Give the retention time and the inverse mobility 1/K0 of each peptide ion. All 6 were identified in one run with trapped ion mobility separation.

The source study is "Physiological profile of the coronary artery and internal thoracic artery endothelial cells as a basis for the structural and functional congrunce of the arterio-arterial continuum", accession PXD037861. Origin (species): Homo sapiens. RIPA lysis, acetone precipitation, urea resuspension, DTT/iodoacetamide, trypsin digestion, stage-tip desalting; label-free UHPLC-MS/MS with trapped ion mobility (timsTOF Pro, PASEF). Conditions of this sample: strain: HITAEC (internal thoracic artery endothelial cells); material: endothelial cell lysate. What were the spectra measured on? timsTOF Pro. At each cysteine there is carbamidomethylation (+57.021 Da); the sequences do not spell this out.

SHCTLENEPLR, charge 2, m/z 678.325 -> 1/K0 0.972, RT 11.4 min
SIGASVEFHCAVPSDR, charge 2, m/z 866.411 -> 1/K0 1.140, RT 19.7 min
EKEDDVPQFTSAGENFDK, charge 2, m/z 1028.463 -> 1/K0 1.169, RT 20.9 min
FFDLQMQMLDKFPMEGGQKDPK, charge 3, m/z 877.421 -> 1/K0 1.126, RT 36.0 min
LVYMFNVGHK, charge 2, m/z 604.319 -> 1/K0 0.958, RT 22.9 min
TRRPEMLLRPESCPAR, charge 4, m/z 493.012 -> 1/K0 0.891, RT 13.0 min